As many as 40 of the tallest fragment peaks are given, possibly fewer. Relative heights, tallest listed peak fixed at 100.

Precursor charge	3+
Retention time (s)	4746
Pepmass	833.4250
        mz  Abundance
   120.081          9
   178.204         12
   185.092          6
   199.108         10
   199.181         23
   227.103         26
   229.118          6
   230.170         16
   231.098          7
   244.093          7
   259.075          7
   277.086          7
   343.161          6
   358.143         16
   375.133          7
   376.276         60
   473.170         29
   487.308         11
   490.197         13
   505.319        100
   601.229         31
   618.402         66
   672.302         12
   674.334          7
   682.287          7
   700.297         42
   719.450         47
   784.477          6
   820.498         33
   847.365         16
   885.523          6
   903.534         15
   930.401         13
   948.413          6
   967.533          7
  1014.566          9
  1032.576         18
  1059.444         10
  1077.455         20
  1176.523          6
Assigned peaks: 120.081 [imm. F], 199.108 [internal PE-CO], 199.181 [a2+], 227.103 [internal PE], 229.118 [internal EV], 230.170 [intact tag], 231.098 [internal TE], 244.093 [internal DQ], 259.075 [internal EM[Oxidation]-H2O], 277.086 [internal EM[Oxidation]], 343.161 [internal DQV], 358.143 [internal PEM], 375.133 [internal MDQ], 376.276 [y1+], 473.170 [internal PEMD], 487.308 [y2-H2O+], 505.319 [y2+], 601.229 [internal PEMDQ], 618.402 [y3+], 700.297 [internal PEMDQV], 719.450 [y4+], 820.498 [y5+], 903.534 [y6-CH4SO+], 967.533 [y6+], 1032.576 [y7-CH4SO+]
Best candidate: LIPEMDQVFTEVEM[Oxidation]TTLEK[TMT6plex] - fairly high
PTMs: oxidation on M14 and a TMT 6/10/11-plex tag on K19
Molecular formula: C107[13C]4H181N22[15N]O37S2
Bonds covered: 6 of 18
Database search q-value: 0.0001
From protein: Hypoxia up-regulated protein 1 (Hyou1, Q9JKR6)
Species: Mus musculus
Order not shown by the fragments: L1-E13

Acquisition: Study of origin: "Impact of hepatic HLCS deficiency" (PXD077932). The specimen is from Mus musculus. Study of how liver-specific loss of the biotin ligase Hlcs, which removes all biotin-dependent carboxylation, changes the liver proteome. Livers of 24 h fasted Hlcs floxed mice injected with eGFP (control) or iCre virus were pooled in one TMT 10-plex set and fractionated into 24 fractions. Experimental condition: run type: fraction series; material: liver; genotype: Hlcs floxed; time: 24 h fasted; tmt mix: eGFP-injected control and iCre-injected Hlcs liver knockout; fraction: 15. Proteins were digested with trypsin. Which instrument and fragmentation? Orbitrap Fusion Lumos and HCD.